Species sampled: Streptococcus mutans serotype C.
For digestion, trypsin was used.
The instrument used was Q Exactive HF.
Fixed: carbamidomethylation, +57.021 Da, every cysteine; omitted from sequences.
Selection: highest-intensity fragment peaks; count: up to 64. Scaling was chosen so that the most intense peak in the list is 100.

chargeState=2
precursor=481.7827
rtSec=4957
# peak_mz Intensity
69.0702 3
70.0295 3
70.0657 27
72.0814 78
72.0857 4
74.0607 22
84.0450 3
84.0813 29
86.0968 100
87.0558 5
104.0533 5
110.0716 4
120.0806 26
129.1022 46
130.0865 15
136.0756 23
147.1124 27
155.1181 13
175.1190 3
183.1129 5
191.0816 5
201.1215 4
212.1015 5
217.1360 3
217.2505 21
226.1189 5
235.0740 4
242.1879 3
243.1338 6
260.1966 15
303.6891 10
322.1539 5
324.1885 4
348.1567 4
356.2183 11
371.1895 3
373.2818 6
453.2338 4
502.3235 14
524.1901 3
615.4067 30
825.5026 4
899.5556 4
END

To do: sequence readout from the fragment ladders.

Precursor m/z = 481.7827, charge = 2+, neutral mass = 961.551 Da.

y fragments, read from the C-terminus, starting with one water and one proton (19.018):
y1 147.1124: +128.0946 = K
y2 260.1966: +113.0842 = L/I
y3 373.2818: +113.0852 = L/I
y4 502.3235: +129.0417 = E
y5 615.4067: +113.0832 = L/I
Subtracting the last y ion from MH+: 347.15 = a gap of unknown composition

b-ion series, N-terminus onward, starting at 1.007 (a proton):
b2 235.0740: +234.0667 = possibly M(+15.99) + S (order not shown)
b3 348.1567: +113.0827 = L/I

Sequence with mass gaps: <234.0667>LLELLK. Mass does not tell L from I, so L stands for either.

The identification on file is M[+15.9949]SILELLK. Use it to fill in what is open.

Gap 234.0667 -> M[+15.9949]S (234.067)
Total: 961.552 Da calculated, 961.551 Da from the precursor.

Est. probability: 99%
Identified fragments:
- E-H2O immonium, 84.0450
- K-NH3 immonium, 84.0813
- L/I immonium, 86.0968
- M immonium, 104.0533
- y1-H2O, 129.1022
- y1-NH3, 130.0865
- y1, 147.1124
- b2, 235.0740
- y2-H2O, 242.1879
- y2, 260.1966
- b3, 348.1567
- internal ILE, 356.2183
- y3, 373.2818
- y4, 502.3235
- y5, 615.4067